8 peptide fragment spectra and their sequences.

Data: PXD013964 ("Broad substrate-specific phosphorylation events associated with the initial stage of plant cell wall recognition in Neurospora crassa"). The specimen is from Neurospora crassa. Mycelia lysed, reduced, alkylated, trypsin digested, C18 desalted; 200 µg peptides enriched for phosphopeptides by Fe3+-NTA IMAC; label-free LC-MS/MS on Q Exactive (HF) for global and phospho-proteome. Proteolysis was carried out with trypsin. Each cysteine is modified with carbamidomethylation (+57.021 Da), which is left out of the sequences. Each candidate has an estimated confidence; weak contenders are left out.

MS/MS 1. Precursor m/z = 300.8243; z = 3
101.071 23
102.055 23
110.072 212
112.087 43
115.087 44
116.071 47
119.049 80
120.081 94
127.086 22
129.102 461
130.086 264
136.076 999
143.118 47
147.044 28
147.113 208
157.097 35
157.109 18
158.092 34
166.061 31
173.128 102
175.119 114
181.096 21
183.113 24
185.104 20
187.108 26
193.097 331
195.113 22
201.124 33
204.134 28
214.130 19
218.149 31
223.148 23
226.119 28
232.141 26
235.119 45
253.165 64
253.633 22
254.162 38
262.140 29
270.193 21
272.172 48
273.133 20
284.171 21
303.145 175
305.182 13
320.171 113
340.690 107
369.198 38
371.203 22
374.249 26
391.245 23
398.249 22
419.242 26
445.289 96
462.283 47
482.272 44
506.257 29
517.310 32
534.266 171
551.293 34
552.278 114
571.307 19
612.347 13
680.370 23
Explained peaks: 147.113 [y1 +K]; 262.140 [y2 +D]; 517.310 [y4 +RV]; 680.370 [y5 +Y]; 340.690 [y5^2+]; 129.102 [y1-H2O]; 130.086 [y1-NH3]; 193.097 [a2]; 320.171 [int YR]; 371.203 [int RVD]; 419.242 [int YRV]; 534.266 [int YRVD]; 112.087 [immonium R-NH3]; 136.076 [immonium Y]
Candidates, best first: {"GYYRVDK": "confident"}
Modifications: none
Stretches of unproven order: G1-Y2, R4-V5

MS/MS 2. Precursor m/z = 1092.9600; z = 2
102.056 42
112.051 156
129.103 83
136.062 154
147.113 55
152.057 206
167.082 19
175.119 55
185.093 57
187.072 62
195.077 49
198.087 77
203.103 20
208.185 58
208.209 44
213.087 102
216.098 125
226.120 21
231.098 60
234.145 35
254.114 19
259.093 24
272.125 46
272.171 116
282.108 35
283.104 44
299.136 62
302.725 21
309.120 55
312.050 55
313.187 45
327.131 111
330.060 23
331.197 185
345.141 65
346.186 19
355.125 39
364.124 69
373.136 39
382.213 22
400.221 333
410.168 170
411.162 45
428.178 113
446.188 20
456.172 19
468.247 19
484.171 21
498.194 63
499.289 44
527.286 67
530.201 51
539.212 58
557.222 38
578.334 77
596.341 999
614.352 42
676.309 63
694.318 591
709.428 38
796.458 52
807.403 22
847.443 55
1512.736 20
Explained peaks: 147.113 [y1 +K]; 234.145 [y2 +S]; 331.197 [y3 +P]; 498.194 [y4 +S[+79.9663]]; 694.318 [y6 +PV]; 807.403 [y7 +I]; 231.098 [b2 +ET]; 345.141 [b3 +N]; 446.188 [b4 +T]; 129.103 [y1-H2O]; 313.187 [y3-H2O]; 400.221 [y4-H3PO4]; 499.289 [y5-H3PO4]; 596.341 [y6-H3PO4]; 676.309 [y6-H2O]; 709.428 [y7-H3PO4]; 796.458 [y8-H3PO4]; 213.087 [b2-H2O]; 327.131 [b3-H2O]; 428.178 [b4-H2O]; 557.222 [b5-H2O]; 102.056 [a1]; 203.103 [a2]; 167.082 [int PS-H2O]; 185.093 [int PS]; 187.072 [int EG]; 198.087 [int TN-H2O]; 216.098 [int TN]; 259.093 [int EE]; 355.125 [int EEN-H2O]; 373.136 [int EEN]
Candidates, best first: {"ETNTEGGEEENTSIPVS[+79.9663]PSK": "confident"}
Modifications: phosphorylation on S17
Stretches of unproven order: E1-T2, E5-S13, P15-V16

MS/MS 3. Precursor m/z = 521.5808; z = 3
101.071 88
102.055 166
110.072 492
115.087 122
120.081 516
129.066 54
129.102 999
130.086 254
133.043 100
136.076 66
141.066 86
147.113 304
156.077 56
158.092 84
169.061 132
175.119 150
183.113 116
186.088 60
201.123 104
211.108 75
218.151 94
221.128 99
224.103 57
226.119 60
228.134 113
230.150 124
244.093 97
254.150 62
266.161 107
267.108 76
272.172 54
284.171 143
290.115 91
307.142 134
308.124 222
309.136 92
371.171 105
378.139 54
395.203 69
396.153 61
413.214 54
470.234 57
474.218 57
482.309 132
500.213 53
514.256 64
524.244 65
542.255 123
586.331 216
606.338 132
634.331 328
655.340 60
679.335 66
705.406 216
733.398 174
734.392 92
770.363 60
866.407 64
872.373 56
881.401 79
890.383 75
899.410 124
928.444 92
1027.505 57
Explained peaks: 147.113 [y1 +K]; 284.171 [y2 +H]; 413.214 [y3 +E]; 542.255 [y4 +E]; 655.340 [y5 +I]; 770.363 [y6 +D]; 899.410 [y7 +E]; 1027.505 [y8 +K]; 514.256 [y8^2+]; 129.102 [y1-H2O]; 130.086 [y1-NH3]; 266.161 [y2-H2O]; 395.203 [y3-H2O]; 524.244 [y4-H2O]; 881.401 [y7-H2O]; 169.061 [b2-H2O]; 890.383 [b8-H2O]; 102.055 [a1]; 378.139 [int EEH-H2O]; 396.153 [int EEH]; 474.218 [int TKED]; 110.072 [immonium H]; 120.081 [immonium F]
Candidates, best first: {"EGTFTKEDIEEHK": "confident"}
Modifications: none
Stretches of unproven order: E1-T5

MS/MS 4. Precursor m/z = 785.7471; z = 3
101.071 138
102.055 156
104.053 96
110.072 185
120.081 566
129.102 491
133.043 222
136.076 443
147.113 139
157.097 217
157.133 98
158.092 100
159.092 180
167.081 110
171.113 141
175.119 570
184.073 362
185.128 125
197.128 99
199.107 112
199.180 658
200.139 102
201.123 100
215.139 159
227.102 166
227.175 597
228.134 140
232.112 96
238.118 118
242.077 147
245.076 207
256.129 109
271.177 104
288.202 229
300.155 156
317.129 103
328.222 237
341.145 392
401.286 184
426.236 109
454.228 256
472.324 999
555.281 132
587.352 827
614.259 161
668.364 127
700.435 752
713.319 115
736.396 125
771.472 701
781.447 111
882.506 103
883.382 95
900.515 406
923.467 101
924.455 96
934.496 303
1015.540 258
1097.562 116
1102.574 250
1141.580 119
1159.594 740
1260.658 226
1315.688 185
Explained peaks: 175.119 [y1 +R]; 288.202 [y2 +L]; 401.286 [y3 +L]; 472.324 [y4 +A]; 587.352 [y5 +D]; 700.435 [y6 +I]; 771.472 [y7 +A]; 900.515 [y8 +E]; 1015.540 [y9 +D]; 1102.574 [y10 +S]; 1159.594 [y11 +G]; 1315.688 [y13 +GV]; 227.175 [b2 +LL]; 328.222 [b3 +T]; 668.364 [b6 +PEN]; 781.447 [b7 +L]; 1097.562 [b10 +CVG]; 158.092 [y1-NH3]; 271.177 [y2-NH3]; 882.506 [y8-H2O]; 1141.580 [y11-H2O]; 923.467 [b8-H2O]; 924.455 [b8-NH3]; 199.180 [a2]; 129.102 [int VG-CO]; 157.097 [int VG]; 157.133 [int AI-CO]; 171.113 [int TP-CO]; 185.128 [int AI]; 197.128 [int LT-H2O]; 199.107 [int TP]; 200.139 [int NL-CO]; 215.139 [int LT]; 227.102 [int PE]; 228.134 [int NL]; 245.076 [int DE]; 300.155 [int AID]; 317.129 [int CVG]; 341.145 [int PEN]; 454.228 [int PENL]; 614.259 [int PENLC]; 102.055 [immonium E]; 133.043 [immonium C(cam)]
Candidates, best first: {"LLTPENLCVGVGSDEAIDALLR": "confident"}
Modifications: only the fixed ones
Stretches of unproven order: P4-N6, C8-V9

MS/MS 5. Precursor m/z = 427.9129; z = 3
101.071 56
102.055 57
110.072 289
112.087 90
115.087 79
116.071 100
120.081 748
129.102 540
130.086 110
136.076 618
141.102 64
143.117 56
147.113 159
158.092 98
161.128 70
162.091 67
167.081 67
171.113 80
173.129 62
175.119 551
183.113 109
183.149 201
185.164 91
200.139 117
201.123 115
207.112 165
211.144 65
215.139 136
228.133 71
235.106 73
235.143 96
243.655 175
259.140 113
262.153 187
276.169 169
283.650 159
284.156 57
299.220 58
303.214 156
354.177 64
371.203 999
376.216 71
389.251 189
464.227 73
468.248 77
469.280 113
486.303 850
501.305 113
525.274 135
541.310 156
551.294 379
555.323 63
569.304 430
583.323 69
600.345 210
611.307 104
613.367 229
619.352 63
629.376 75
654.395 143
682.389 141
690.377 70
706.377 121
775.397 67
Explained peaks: 175.119 [y1 +R]; 276.169 [y2 +T]; 389.251 [y3 +I]; 486.303 [y4 +P]; 243.655 [y4^2+]; 600.345 [y5 +N]; 371.203 [b3 +RVD]; 569.304 [b5 +PT]; 682.389 [b6 +L]; 158.092 [y1-NH3]; 259.140 [y2-NH3]; 469.280 [y4-NH3]; 235.143 [y4-NH3^2+]; 583.323 [y5-NH3]; 120.081 [b2-NH3^2+]; 354.177 [b3-NH3]; 551.294 [b5-H2O]; 541.310 [a5]; 654.395 [a6]; 183.149 [int PI-CO]; 200.139 [int LN-CO]; 211.144 [int PI]; 215.139 [int TL]; 228.133 [int LN]; 112.087 [immonium R-NH3]
Candidates, best first: {"RVDPTLNPITR": "confident"}
Modifications: none
Stretches of unproven order: R1-D3, P4-T5

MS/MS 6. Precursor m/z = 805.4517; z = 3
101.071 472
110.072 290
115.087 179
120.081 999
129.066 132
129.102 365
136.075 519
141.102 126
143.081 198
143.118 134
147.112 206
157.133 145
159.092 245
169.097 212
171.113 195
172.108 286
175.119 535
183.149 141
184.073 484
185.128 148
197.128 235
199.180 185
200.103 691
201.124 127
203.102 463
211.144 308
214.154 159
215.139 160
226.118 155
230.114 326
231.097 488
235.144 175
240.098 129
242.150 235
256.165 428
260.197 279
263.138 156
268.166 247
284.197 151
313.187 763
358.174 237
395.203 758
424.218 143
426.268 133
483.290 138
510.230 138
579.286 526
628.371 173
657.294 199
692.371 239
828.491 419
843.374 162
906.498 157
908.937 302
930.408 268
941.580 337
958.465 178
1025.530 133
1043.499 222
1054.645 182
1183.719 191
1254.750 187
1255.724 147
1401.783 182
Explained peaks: 147.112 [y1 +K]; 260.197 [y2 +L]; 628.371 [y5 +RPD]; 828.491 [y7 +SI]; 941.580 [y8 +L]; 1054.645 [y9 +I]; 1183.719 [y10 +E]; 1254.750 [y11 +A]; 1401.783 [y12 +F]; 231.097 [b2 +TE]; 129.102 [y1-H2O]; 203.102 [a2]; 313.187 [int QLA]; 358.174 [int TQQ]; 426.268 [int LAQI]; 101.071 [immonium Q]; 120.081 [immonium F]
Candidates, best first: {"TETQQLAQIFAEILSIRPDLK": "confident"}
Modifications: none
Stretches of unproven order: T1-E2, T3-I9, S15-I16, R17-D19

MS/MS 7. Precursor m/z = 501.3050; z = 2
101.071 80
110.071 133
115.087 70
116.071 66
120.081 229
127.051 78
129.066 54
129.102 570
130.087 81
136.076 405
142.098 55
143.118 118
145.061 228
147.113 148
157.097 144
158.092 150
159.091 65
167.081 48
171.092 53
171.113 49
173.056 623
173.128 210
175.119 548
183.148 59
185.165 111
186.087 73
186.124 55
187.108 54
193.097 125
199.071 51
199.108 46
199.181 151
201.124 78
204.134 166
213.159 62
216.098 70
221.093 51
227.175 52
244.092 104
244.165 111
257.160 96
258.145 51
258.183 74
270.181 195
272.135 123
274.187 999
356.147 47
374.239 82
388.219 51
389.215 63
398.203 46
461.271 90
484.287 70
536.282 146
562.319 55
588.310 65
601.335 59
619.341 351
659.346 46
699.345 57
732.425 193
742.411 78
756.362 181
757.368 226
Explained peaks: 147.113 [y1 +K]; 204.134 [y2 +G]; 374.239 [y4 +GL]; 461.271 [y5 +S]; 562.319 [y6 +T]; 619.341 [y7 +G]; 732.425 [y8 +L]; 157.097 [b2 +GV]; 270.181 [b3 +I]; 130.087 [y1-NH3]; 186.124 [y2-H2O]; 187.108 [y2-NH3]; 601.335 [y7-H2O]; 129.102 [a2]; 258.145 [int SGL]
Candidates, best first: {"GVILGTSGLGK": "confident"}
Modifications: none
Stretches of unproven order: G1-V2, G8-L9

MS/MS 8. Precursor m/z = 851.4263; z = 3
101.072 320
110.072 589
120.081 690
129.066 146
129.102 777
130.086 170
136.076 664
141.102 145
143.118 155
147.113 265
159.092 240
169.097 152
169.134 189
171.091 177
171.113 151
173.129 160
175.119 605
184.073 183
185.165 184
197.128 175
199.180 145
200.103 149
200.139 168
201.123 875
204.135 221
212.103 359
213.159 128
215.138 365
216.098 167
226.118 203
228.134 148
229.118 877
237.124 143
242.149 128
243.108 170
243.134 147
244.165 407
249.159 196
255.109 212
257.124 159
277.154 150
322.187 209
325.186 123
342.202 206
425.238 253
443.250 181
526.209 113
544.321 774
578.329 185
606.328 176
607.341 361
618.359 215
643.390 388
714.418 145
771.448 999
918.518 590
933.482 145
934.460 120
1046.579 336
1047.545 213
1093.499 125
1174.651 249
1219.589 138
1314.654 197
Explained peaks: 175.119 [y1 +R]; 544.321 [y5]; 643.390 [y6 +V]; 771.448 [y8 +GA]; 918.518 [y9 +F]; 1046.579 [y10 +Q]; 229.118 [b2 +DL]; 342.202 [b3 +L]; 443.250 [b4 +T]; 425.238 [b4-H2O]; 201.123 [a2]; 129.066 [int GA]; 141.102 [int PA-CO]; 143.118 [int AV-CO]; 169.097 [int PA]; 171.113 [int AV]; 197.128 [int LT-H2O]; 200.103 [int AQ]; 212.103 [int NP]; 215.138 [int LT]; 216.098 [int SQ]; 228.134 [int GAV]; 242.149 [int QL]; 257.124 [int QQ]; 101.072 [immonium Q]; 120.081 [immonium F]; 136.076 [immonium Y]
Candidates, best first: {"DLLTYGGDNPASSSQQFGAVGAQLR": "probable"}
Modifications: none
Stretches of unproven order: D1-L2, Y5-Q15, G18-A19, G21-L24